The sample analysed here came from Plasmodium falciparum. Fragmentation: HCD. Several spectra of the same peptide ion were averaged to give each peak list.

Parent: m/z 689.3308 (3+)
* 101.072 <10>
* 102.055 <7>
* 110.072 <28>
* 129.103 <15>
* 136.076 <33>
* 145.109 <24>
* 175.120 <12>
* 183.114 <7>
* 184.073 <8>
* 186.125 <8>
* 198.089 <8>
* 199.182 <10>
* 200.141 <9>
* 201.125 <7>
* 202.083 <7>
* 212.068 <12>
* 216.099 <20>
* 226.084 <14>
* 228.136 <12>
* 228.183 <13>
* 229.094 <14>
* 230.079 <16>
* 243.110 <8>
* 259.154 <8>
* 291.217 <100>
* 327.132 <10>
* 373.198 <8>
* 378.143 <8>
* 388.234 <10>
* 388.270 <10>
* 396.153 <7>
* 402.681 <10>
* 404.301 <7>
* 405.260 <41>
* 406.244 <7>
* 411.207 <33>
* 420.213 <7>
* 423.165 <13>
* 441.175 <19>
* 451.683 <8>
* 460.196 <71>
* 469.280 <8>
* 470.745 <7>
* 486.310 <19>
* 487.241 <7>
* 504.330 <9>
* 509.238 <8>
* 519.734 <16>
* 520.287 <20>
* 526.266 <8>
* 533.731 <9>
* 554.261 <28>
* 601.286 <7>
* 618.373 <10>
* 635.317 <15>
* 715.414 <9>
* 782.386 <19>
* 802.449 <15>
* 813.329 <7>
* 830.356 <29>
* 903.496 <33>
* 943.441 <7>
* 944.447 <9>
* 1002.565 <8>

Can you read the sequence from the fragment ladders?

The precursor ion at m/z 689.3308 carries charge 3+, so its neutral mass is 2064.971 Da.

y fragments, read from the C-terminus, starting with one water and one proton (19.018):
y1 291.217: +272.199 = K(+144.10)
y2 406.244: +115.027 = D
y3 520.287: +114.043 = N
y4 635.317: +115.030 = D
y5 782.386: +147.069 = F
The gap from the last y ion to the whole peptide (MH+) is 1283.59, which corresponds to a gap, left open

Reading from the N-terminal end, the b series starts at a proton (1.007):
b1 259.154: +258.147 = N with the terminal +144.10
b2 373.198: +114.044 = N
b3 487.241: +114.043 = N
b4 601.286: +114.045 = N
b6 830.356: +229.070 = a gap, perhaps D + N
b7 943.441: +113.085 = L/I

Between the cleavages of b 943.441 and y 782.386, by the precursor mass: 341.16 = a gap, left open

What the steps support is [+144.1021]-NNNN[229.070]L[341.16]FDNDK[+144.1021]; they leave the rest open. L = Leu or Ile.

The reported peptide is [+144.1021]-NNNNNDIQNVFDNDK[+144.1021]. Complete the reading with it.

Gap 229.070 -> ND (229.070)
Gap 341.16 -> QNV (341.170)
Total: 2064.970 Da calculated, 2064.971 Da from the precursor.

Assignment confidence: 0.99
Explained peaks: 291.22 (y1+ +K[+144.1021]), 406.24 (y2+ +D), 520.29 (y3+ +N), 635.32 (y4+ +D), 782.39 (y5+ +F), 259.15 (b1+ +[+144.1021]-N), 373.20 (b2+ +N), 487.24 (b3+ +N), 601.29 (b4+ +N), 830.36 (b6+ +ND), 943.44 (b7+ +I), 388.23 (y2-H2O+), 813.33 (b6-NH3+), 101.07 (Q immonium), 145.11 (tag ion)